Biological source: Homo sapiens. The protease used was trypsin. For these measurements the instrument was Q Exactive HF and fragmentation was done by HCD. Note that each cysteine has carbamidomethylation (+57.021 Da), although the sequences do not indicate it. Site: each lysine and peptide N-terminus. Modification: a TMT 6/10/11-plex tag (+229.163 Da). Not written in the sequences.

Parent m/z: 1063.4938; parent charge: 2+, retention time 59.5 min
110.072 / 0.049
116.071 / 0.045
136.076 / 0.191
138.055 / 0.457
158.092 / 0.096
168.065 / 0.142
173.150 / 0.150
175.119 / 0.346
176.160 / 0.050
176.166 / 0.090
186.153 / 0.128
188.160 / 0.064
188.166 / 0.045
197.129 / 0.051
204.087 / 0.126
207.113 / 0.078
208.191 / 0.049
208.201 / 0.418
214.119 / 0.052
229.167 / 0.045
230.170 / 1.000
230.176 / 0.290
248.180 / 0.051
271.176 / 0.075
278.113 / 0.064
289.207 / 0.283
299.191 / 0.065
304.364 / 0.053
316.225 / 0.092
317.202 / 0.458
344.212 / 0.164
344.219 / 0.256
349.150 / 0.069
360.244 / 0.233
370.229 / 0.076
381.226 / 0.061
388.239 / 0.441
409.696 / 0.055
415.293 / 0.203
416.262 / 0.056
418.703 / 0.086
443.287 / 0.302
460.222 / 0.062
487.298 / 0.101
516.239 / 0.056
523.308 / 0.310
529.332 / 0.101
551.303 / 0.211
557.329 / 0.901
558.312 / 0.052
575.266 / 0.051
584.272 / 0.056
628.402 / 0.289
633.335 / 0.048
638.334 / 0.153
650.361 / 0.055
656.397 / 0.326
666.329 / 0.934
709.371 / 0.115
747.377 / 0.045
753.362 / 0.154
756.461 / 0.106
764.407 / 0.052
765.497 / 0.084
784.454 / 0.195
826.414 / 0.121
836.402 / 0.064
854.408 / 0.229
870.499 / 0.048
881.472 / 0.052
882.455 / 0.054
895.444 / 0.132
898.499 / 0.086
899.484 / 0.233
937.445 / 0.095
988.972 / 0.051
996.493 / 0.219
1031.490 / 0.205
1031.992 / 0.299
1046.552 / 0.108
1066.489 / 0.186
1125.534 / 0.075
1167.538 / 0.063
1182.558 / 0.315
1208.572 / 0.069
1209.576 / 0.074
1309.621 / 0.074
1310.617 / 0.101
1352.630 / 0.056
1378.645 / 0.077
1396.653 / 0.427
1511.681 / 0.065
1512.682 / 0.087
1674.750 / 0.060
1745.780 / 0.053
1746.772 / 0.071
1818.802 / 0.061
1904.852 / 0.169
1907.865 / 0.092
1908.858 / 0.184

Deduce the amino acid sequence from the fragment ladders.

With m/z 1063.4938 and charge 2+, the precursor has a neutral mass of 2124.973 Da.

In the y series, reading runs from the C-terminus and begins at water plus a proton (19.018):
y1 175.119: +156.101 = R
y3 416.262: +241.143 = a gap that could be L/I + Q
y4 487.298: +71.036 = A
y5 650.361: +163.063 = Y
y6 764.407: +114.046 = N
y7 895.444: +131.037 = M
y8 996.493: +101.049 = T
y9 1125.534: +129.041 = E
Last y -> MH+ (whole peptide): 1000.45 = unidentified residues

b series, read from the N-terminus, starting from a proton (1.007):
b1 317.202: +316.195 = S with the terminal +229.16
b2 388.239: +71.037 = A
b3 551.303: +163.064 = Y
b4 666.329: +115.026 = D
b5 753.362: +87.033 = S
b6 854.408: +101.046 = T

b 854.408 plus y 1125.534 differs from the neutral mass plus two protons by 147.05 = M(+15.99)

Result: SAYDSTM(ox)ETMNYA(241.143 Da)R, incomplete where a mass is shown.

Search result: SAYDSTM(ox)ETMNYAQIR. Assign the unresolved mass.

QI accounts for the 241.143 gap (calc. 241.143).
Peptide mass: 2124.966 Da (calculated).

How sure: 0.99
Ion assignments: 136.076 = immonium Y | 158.092 = y1-NH3 | 175.119 = y1 | 230.170 = tag ion | 271.176 = y2-NH3 | 289.207 = a1 | 317.202 = b1 | 349.150 = internal NYA | 360.244 = a2 | 370.229 = b2-H2O | 388.239 = b2 | 416.262 = y3 | 487.298 = y4 | 523.308 = a3 | 551.303 = b3 | 633.335 = y5-NH3 | 638.334 = a4 | 650.361 = y5 | 666.329 = b4 | 747.377 = y6-NH3 | 753.362 = b5 | 764.407 = y6 | 826.414 = a6 | 836.402 = b6-H2O | 854.408 = b6 | 895.444 = y7 | 937.445 = b7-CH4SO | 996.493 = y8 | 1031.490 = precursor-CH4SO 2+ | 1031.992 = precursor-CH4SO 2+ 13C | 1066.489 = b8-CH4SO | 1125.534 = y9 | 1167.538 = b9-CH4SO | 1208.572 = y10-CH4SO | 1209.576 = y10-CH4SO 13C | 1309.621 = y11-CH4SO | 1310.617 = y11-CH4SO 13C | 1396.653 = y12-CH4SO | 1511.681 = y13-CH4SO | 1512.682 = y13-CH4SO 13C | 1674.750 = y14-CH4SO | 1745.780 = y15-CH4SO | 1746.772 = y15-CH4SO 13C